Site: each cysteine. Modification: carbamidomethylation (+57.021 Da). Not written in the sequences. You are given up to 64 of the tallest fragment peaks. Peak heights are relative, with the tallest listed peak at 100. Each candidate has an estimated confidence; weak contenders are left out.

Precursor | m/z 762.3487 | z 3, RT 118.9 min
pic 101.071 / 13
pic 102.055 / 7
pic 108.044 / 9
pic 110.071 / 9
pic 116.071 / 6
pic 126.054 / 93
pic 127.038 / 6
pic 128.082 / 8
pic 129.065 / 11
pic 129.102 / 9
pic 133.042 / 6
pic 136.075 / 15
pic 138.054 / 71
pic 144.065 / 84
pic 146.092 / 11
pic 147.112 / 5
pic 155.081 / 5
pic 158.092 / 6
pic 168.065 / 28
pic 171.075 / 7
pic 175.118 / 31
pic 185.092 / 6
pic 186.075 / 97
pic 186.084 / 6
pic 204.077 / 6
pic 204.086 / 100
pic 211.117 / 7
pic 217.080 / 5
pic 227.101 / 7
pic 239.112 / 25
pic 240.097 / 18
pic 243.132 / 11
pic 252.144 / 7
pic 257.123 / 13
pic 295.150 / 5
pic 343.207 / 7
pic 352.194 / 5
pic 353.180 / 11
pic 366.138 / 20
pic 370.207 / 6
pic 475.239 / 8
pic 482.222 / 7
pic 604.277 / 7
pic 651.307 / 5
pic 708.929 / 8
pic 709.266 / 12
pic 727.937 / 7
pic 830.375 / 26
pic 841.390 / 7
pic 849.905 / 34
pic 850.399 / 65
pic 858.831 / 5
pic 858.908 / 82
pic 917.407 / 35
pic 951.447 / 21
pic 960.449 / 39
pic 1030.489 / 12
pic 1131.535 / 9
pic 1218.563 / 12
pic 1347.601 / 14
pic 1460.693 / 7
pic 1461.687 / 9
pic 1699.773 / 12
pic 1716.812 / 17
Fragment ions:
- y1 +R, 175.118
- y3 +YH, 475.239
- y4 +E, 604.277
- y6 +PE, 830.375
- y7 +S, 917.407
- y8 +I, 1030.489
- y9 +T, 1131.535
- y10 +S, 1218.563
- y11 +E, 1347.601
- y12 +L, 1460.693
- b2 +QQ, 257.123
- b3 +L, 370.207
- y1-17, 158.092
- y2-17, 295.150
- b2-18, 239.112
- b2-17, 240.097
- b3-18, 352.194
- b3-17, 353.180
- b4-17, 482.222
- a1, 101.071
- HexNAc fragment, 138.054
- HexNAc fragment, 144.065
- HexNAc-2H2O, 168.065
- HexNAc-H2O, 186.075
- HexNAc, 204.086
- HexHexNAc, 366.138
- Y0(2+), 858.908
- Y1(2+), 960.449
- Y0, 1716.812
- internal SP, 185.092
- internal ES, 217.080
- internal PE, 227.101
- internal LE, 243.132
- immonium E, 102.055
- immonium H, 110.071
- immonium Y, 136.075
- y12 M+1, 1461.687
Top hit: QQLESTISPEEYHR, carrying O-linked sugar of composition HexNAc2Hex1 (+568.212 Da) at an undetermined site (prob. 90%)

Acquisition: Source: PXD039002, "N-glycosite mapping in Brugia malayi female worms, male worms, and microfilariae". The sample originates from Brugia malayi. Recorded for this sample: material: whole worms; time: adult male; treatment: PNGase F deglycosylation in 18O water; extract: total tryptic peptides (no enrichment). The proteins underwent trypsin digestion. The mass spectrometer was Q Exactive.